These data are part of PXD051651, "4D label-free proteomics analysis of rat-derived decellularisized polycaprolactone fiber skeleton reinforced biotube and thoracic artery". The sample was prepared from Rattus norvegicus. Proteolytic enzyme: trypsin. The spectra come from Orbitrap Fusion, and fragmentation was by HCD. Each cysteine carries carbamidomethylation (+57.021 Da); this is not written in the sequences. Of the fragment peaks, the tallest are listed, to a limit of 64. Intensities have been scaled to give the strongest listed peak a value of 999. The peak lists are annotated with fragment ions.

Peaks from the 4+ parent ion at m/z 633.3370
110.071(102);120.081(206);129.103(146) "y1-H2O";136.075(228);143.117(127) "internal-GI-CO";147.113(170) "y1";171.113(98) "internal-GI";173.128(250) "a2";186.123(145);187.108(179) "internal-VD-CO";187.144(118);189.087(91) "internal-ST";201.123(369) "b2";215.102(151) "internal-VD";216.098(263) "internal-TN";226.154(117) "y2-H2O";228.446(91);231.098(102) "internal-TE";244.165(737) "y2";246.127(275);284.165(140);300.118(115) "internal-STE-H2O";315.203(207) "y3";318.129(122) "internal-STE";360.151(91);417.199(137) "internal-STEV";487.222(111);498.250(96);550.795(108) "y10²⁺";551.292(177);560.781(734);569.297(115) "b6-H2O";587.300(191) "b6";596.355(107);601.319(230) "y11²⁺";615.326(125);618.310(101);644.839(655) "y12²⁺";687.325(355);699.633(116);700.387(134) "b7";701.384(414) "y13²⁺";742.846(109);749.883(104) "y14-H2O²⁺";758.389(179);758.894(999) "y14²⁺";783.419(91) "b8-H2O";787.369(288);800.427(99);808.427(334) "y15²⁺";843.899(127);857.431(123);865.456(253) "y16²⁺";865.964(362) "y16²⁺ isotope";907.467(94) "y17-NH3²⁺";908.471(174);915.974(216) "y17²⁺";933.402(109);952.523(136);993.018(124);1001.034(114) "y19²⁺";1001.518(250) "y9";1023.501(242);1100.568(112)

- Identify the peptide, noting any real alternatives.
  {"ISTEVGITNVDLSTVDKDQSIAPK": "firm"}

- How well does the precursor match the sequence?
  Error +0.6 ppm vs. calculated m/z 633.3366.

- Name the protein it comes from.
  Dolichyl-diphosphooligosaccharide--protein glycosyltransferase subunit 2 (Rpn2, P25235), residues 369 to 392.